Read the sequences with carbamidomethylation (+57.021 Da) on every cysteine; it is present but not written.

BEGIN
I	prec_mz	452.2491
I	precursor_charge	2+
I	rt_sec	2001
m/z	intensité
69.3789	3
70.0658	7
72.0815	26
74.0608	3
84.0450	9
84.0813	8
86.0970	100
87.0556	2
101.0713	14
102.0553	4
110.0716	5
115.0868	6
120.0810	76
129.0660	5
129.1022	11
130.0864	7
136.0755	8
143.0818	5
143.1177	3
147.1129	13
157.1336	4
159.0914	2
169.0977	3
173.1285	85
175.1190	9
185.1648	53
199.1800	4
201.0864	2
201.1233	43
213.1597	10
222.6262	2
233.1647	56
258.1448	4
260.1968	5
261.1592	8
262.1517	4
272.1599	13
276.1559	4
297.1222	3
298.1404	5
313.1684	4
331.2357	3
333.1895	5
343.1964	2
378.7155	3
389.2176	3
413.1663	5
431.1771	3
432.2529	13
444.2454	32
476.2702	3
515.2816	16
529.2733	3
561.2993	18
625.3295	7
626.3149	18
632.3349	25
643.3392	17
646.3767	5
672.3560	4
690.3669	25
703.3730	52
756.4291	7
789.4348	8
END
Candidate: SLAAEVASR [99%]
Modifications: none | Formula: C37H66N12O14 | Calculated monoisotopic mass: 902.4821 Da | Error: +1.7 ppm | Share of listed intensity explained: 46% | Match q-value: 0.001 | Residues the ladder does not order: S1-L2
Peak annotations:
immonium V	72.0815
immonium E-18	84.0450
immonium L/I	86.0970
immonium E	102.0553
int(AA-28)	115.0868
int(AA)	143.0818
a(2)	173.1285
y(1)	175.1190
int(AE)	201.0864
b(2)	201.1233
int(VAS)	258.1448
y(2)	262.1517
b(3)	272.1599
y(3)	333.1895
b(4)	343.1964
y(4)	432.2529
y(5)	561.2993
y(6)	632.3349
y(7)	703.3730

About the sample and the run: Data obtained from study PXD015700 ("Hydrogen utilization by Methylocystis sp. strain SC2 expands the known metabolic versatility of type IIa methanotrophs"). The biological material was derived from Methylocystis hydrogenophila. The sample: strain: SC2; material: cells. Proteolysis was carried out with trypsin. Mass spectrometer used: Q Exactive.